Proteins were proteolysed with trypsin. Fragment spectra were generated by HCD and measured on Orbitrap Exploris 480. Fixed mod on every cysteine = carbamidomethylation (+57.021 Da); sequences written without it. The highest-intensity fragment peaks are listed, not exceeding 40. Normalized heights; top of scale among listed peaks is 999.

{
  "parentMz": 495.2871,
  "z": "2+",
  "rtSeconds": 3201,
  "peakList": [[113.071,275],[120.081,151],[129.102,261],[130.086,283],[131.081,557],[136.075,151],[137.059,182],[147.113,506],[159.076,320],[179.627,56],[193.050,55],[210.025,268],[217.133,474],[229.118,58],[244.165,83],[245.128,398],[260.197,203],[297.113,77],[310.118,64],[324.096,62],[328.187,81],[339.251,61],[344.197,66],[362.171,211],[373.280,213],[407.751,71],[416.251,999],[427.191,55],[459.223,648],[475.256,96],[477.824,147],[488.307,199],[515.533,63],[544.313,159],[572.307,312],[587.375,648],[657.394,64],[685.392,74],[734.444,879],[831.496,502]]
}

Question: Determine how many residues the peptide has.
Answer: It contains 9 residues.

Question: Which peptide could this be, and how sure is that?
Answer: GTPFVDILK, very high, 99%

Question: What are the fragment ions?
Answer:
- 120.08: immonium F
- 129.10: y1-H2O
- 130.09: y1-NH3
- 131.08: a2
- 147.11: y1
- 159.08: b2
- 217.13: internal PF-CO
- 229.12: internal DI
- 245.13: internal PF
- 260.20: y2
- 328.19: internal VDI
- 344.20: internal PFV
- 362.17: internal FVD
- 373.28: y3
- 416.25: y7 2+
- 459.22: internal PFVD
- 475.26: internal FVDI
- 488.31: y4
- 572.31: internal PFVDI
- 587.38: y5
- 685.39: internal PFVDIL
- 734.44: y6
- 831.50: y7